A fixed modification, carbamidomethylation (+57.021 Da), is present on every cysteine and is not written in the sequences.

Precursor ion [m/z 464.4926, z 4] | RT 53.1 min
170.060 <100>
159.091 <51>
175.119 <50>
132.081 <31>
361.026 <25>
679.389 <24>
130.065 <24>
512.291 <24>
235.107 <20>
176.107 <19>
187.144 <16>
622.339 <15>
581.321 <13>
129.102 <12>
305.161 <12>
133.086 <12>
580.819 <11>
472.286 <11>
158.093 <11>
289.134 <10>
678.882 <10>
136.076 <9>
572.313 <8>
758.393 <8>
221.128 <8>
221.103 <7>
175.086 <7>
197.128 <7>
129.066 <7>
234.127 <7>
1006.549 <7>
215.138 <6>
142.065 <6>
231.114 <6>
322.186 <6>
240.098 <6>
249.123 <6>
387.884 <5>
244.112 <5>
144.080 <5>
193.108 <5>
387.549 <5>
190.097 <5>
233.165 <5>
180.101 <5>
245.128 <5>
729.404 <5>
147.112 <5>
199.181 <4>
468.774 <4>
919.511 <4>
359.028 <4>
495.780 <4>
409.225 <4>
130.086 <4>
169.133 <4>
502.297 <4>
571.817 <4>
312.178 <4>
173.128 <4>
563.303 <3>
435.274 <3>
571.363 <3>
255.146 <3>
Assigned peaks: y1+ at 175.119, y2+ at 322.186, y3+ at 435.274, y5+ at 679.389, y7++ at 468.774, y8++ at 512.291, y9++ at 580.819, y9+++ at 387.549, y1-NH3+ at 158.093, y2-NH3+ at 305.161, y7-NH3+ at 919.511, y8-NH3+ at 1006.549, y9-H2O++ at 571.817, y9-NH3++ at 572.313, Imm-W at 159.091, y9+++ 13C at 387.884, y9++ 13C at 581.321
Best hit: WFTLM[Oxidation]HSTRPFIFR
ID confidence: confident, 99%
PTMs: oxidation on M5; Chemical formula: C89H127N23O19S; Calculated monoisotopic mass: 1853.9399 Da; Error: +0.7 ppm; Share of listed intensity explained: 33%; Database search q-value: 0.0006; Observed mass: 1853.941 Da; Order not fixed by the main ion series: W1-M5, T8-R9, P10-F11

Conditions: Cleavage enzyme: trypsin. How were the ions fragmented? By HCD.